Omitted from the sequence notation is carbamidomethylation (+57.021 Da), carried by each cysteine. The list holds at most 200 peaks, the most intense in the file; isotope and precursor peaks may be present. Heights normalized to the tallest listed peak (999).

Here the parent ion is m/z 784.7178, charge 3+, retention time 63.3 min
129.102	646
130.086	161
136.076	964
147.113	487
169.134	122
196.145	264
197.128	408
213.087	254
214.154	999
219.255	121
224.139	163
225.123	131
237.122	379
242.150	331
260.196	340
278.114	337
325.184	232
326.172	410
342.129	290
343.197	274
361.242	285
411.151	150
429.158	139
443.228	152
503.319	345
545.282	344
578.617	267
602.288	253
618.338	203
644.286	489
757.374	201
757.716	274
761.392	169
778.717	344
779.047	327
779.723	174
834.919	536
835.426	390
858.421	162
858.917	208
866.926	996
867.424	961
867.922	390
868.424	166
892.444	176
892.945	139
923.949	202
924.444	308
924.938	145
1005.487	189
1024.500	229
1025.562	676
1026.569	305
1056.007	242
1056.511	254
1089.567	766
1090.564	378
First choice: QLTYNPDESSKPNM[Oxidation]IDAATLK
P(correct): 0.95
Competing matches: none
Modified residues: oxidation on M14 | Explained intensity: 78% | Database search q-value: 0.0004 | Observed mass: 2351.132 Da | Order taken from the database: Q1-L2, P6-K11, P12-I15
Annotation:
y1-H2O: 129.102
y1-NH3: 130.086
imm. Y: 136.076
y1: 147.113
PD internal: 213.087
a2: 214.154
b2-H2O: 224.139
b2-NH3: 225.123
b2: 242.150
y2: 260.196
YN internal: 278.114
b3-H2O: 325.184
b3-NH3: 326.172
PDE internal: 342.129
b3: 343.197
y3: 361.242
y5: 503.319
y10++: 545.282
b5-H2O: 602.288
y6: 618.338
PDESSK internal: 644.286
precursor-H2O+++: 778.717
precursor-H2O+++ isotope: 779.047
y16-NH3++: 858.421
b15-H2O++: 858.917
y16++: 866.926
y16++ isotope: 867.424
y16++ 2nd isotope: 867.922
y16++ 3rd isotope: 868.424
y17++: 923.949
y17++ isotope: 924.444
y17++ 2nd isotope: 924.938
y18++: 1005.487
y10-CH4SO: 1025.562
y10-CH4SO isotope: 1026.569
y19++: 1056.007
y19++ isotope: 1056.511
y10: 1089.567
y10 isotope: 1090.564

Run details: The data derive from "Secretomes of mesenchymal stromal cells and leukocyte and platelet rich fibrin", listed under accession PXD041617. The sample was obtained from Homo sapiens. The sample: material: L-PRF conditioned medium; extract: conditioned medium, 3 kDa ultrafiltration. Protease for the digest: trypsin. Which instrument and fragmentation? LTQ Orbitrap Elite and HCD.